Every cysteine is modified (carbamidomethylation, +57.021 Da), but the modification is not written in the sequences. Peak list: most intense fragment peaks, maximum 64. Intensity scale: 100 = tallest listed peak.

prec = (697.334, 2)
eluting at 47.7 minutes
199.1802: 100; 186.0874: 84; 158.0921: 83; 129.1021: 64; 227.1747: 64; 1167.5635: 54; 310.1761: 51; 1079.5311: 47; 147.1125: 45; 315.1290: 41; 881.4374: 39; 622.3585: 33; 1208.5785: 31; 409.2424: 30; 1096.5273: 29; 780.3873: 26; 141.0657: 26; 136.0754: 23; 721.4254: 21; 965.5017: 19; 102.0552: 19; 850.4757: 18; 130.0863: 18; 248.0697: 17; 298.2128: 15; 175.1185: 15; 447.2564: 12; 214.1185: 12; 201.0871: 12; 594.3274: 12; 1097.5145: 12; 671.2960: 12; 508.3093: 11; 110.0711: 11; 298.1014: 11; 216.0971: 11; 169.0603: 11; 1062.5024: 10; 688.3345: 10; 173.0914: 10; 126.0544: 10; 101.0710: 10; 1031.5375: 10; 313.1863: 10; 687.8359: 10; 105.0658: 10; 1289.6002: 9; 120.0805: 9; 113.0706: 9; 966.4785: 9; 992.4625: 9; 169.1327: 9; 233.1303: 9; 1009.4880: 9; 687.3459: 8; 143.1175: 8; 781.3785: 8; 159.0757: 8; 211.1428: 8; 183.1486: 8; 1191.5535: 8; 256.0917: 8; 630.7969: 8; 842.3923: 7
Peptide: NAENDEVNVVYK (99%)
Mods: none | Calculated monoisotopic mass: 1392.6521 Da | Intensity explained: 53% | Backbone bonds with an ion: 10 of 11 | Order not fixed by the main ion series: N1-A2
Fragment assignments:
199.1802: 100 (none); 186.0874: 84 (b2); 158.0921: 83 (a2); 129.1021: 64 (y1-H2O); 227.1747: 64 (none); 1167.5635: 54 (none); 310.1761: 51 (y2); 1079.5311: 47 (y9); 147.1125: 45 (y1); 315.1290: 41 (b3); 881.4374: 39 (none); 622.3585: 33 (y5); 1208.5785: 31 (y10); 409.2424: 30 (y3); 1096.5273: 29 (none); 780.3873: 26 (none); 141.0657: 26 (none); 136.0754: 23 (imm Y); 721.4254: 21 (y6); 965.5017: 19 (y8); 102.0552: 19 (imm E); 850.4757: 18 (y7); 130.0863: 18 (y1-NH3); 248.0697: 17 (none); 298.2128: 15 (none); 175.1185: 15 (none); 447.2564: 12 (none); 214.1185: 12 (internal VN); 201.0871: 12 (internal AE); 594.3274: 12 (none); 1097.5145: 12 (none); 671.2960: 12 (none); 508.3093: 11 (y4); 110.0711: 11 (none); 298.1014: 11 (b3-NH3); 216.0971: 11 (none); 169.0603: 11 (b2-NH3); 1062.5024: 10 (y9-NH3); 688.3345: 10 (parent-H2O^2); 173.0914: 10 (internal AE-CO); 126.0544: 10 (none); 101.0710: 10 (none); 1031.5375: 10 (none); 313.1863: 10 (internal VNV); 687.8359: 10 (none); 105.0658: 10 (none); 1289.6002: 9 (none); 120.0805: 9 (none); 113.0706: 9 (none); 966.4785: 9 (none); 992.4625: 9 (none); 169.1327: 9 (none); 233.1303: 9 (none); 1009.4880: 9 (none); 687.3459: 8 (none); 143.1175: 8 (none); 781.3785: 8 (none); 159.0757: 8 (none); 211.1428: 8 (none); 183.1486: 8 (none); 1191.5535: 8 (y10-NH3); 256.0917: 8 (none); 630.7969: 8 (none); 842.3923: 7 (none)

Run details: Digest: trypsin.